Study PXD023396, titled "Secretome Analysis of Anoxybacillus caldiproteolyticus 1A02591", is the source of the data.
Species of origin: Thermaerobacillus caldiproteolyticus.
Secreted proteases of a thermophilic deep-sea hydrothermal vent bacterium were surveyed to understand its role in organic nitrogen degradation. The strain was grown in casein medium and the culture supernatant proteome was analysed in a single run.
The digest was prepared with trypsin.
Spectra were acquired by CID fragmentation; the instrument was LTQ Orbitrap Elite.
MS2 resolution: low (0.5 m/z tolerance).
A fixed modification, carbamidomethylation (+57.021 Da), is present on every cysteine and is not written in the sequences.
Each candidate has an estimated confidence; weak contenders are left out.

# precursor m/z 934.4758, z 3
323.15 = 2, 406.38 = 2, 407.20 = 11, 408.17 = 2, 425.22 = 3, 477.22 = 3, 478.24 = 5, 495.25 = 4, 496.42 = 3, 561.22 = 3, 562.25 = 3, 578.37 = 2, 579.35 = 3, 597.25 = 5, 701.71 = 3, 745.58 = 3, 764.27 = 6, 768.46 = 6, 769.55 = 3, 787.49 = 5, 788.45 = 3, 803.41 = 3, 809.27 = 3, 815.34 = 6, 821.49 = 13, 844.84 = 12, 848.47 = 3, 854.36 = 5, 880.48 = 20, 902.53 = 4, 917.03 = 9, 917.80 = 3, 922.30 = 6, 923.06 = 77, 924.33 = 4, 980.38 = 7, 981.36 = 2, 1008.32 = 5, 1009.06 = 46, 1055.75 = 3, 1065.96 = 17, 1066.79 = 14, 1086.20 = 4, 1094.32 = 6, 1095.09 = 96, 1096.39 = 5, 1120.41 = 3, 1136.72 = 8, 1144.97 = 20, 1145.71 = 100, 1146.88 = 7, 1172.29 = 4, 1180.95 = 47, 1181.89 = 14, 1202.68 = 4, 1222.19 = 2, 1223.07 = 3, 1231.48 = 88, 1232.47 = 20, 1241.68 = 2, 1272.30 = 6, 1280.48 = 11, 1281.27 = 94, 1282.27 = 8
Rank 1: QIVTATGDGSIAAQSAQHYVEELKER
Estimated confidence: 99%
Chemical formula: C119H193N35O43; Bond coverage: 9 of 25; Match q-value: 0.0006; Neutral mass: 2800.406 Da
Interpreted peaks:
323.15 b3-H2O
425.22 b4-NH3
495.25 b5-H2O
768.46 b8-H2O
769.55 b8-H2O+i
803.41 y6
821.49 y23^3
844.84 y14^2
902.53 y7
1065.96 y19^2
1144.97 y21^2
1180.95 y22^2
1202.68 y9
1231.48 y23^2
1280.48 y24^2